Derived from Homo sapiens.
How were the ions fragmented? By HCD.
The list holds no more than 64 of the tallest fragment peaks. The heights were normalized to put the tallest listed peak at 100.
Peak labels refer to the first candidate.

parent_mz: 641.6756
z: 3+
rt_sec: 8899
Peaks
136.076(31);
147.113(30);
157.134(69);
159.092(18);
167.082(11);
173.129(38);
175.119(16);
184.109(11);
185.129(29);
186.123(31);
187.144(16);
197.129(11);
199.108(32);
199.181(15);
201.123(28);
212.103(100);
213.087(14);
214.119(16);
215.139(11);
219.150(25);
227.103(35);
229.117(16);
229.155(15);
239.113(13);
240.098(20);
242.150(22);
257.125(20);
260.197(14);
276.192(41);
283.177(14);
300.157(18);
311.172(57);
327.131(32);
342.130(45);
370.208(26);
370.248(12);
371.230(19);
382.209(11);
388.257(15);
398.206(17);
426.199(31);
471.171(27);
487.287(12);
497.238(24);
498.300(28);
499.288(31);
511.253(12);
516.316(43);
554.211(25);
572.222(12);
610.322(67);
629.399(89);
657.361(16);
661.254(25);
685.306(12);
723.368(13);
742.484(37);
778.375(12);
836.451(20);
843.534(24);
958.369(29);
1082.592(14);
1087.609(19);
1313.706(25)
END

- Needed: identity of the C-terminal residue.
  K = lysine.

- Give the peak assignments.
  {"y1": 147.113, "a2": 157.134, "b2": 185.129, "y2": 260.197, "b3": 300.157, "int. PNV": 311.172, "int. DPN": 327.131, "int. PED": 342.130, "int. IQQ": 370.208, "y3-H2O": 370.248, "y3-NH3": 371.230, "y3": 388.257, "int. DPNV": 426.199, "int. PEDE": 471.171, "y4-NH3": 499.288, "b5": 511.253, "y4": 516.316, "int. PEDET": 572.222, "b6": 610.322, "y5": 629.399, "int. PEDETL": 685.306, "y6": 742.484, "y7": 843.534, "y9": 1087.609, "y11": 1313.706}

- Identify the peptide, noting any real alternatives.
  AIDPNVPEDETLIQQIK
Match probability: 0.99

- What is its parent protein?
  Calcium-activated chloride channel regulator 1 (CLCA1, A8K7I4), residues 38 to 54.

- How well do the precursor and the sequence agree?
  The computed m/z is 641.6738; the error is therefore +2.8 ppm.